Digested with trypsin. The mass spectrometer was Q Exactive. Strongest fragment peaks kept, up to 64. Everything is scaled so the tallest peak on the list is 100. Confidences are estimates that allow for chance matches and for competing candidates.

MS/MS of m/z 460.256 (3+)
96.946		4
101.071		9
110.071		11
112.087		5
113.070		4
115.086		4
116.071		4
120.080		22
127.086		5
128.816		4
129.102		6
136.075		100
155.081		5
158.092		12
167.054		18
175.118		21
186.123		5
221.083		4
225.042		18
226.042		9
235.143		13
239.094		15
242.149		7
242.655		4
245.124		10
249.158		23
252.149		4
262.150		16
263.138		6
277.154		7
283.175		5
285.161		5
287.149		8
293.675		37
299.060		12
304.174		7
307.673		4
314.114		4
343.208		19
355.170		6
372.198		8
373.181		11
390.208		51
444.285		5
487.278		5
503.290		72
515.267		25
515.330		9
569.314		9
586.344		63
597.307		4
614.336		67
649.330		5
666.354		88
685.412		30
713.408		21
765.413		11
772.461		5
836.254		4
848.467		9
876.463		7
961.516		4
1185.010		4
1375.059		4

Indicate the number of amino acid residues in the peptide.
12 residues in total.

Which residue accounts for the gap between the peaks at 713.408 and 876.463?
A gap of 163.055 fits tyrosine (Y), residue mass 163.063.

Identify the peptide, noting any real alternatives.
FRGPGVVYIQSR
Reliability: 0.99

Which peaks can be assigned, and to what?
101.071 (immonium Q), 112.087 (immonium R-NH3), 120.080 (immonium F), 127.086 (int GP-CO), 136.075 (immonium Y), 155.081 (int GP), 158.092 (y1-NH3), 175.118 (y1), 235.143 (int VY-CO), 242.149 (int IQ), 245.124 (y2-NH3), 249.158 (int YI-CO), 252.149 (y4++), 262.150 (y2), 263.138 (int VY), 277.154 (int YI), 287.149 (b2-NH3), 304.174 (b2), 307.673 (b6++), 372.198 (y3-H2O), 373.181 (y3-NH3), 390.208 (y3), 487.278 (a5), 503.290 (y4), 515.267 (b5), 586.344 (a6), 597.307 (b6-NH3), 614.336 (b6), 649.330 (y5-NH3), 666.354 (y5), 685.412 (a7), 713.408 (b7), 765.413 (y6), 876.463 (b8)

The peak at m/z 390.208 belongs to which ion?
m/z 390.208 is identified as y3, representing the last 3 residues (QSR), charge 1+.

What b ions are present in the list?
b2, b5, b6, b7 and b8.

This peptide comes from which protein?
TIGR00266 family protein (NITMOv2_4561, A0A0K2GJ25), residues 199 to 210.